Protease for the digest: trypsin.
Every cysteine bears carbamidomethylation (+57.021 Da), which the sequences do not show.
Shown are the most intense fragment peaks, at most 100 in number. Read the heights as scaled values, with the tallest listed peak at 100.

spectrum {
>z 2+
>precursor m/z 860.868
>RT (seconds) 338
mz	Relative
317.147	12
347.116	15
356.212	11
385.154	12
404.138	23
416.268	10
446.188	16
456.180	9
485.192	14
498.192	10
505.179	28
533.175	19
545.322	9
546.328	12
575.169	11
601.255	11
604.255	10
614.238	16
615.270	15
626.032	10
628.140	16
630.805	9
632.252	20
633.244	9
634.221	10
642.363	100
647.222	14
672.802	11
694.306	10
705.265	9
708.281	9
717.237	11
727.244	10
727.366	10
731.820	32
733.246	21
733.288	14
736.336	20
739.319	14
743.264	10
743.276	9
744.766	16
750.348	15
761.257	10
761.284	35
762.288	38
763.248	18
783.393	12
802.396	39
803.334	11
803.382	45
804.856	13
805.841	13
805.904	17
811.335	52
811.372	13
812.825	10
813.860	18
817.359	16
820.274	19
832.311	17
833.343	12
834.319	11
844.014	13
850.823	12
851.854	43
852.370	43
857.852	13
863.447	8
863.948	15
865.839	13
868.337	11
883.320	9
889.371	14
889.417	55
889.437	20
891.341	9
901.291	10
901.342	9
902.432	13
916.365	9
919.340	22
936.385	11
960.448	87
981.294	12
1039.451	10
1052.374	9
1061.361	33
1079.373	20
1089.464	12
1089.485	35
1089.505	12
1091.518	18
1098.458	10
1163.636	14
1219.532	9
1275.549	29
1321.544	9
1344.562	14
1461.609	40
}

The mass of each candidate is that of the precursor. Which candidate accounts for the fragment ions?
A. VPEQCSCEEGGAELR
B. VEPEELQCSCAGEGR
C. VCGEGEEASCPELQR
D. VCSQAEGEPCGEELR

C, that is, VCGEGEEASCPELQR.

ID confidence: high
What each peak is:
mz,ion
416.27,y3
601.26,y10-NH3^2
642.36,y5
694.31,y12-NH3^2
743.26,b7-H2O
761.28,b7
802.40,y6
811.34,y14^2
832.31,b8
851.85,precursor-H2O^2
852.37,precursor-NH3^2
889.42,y7
901.34,b9-H2O
919.34,b9
960.45,y8
1061.36,b10-H2O
1079.37,b10
1089.51,y9
1275.55,y11
1461.61,y13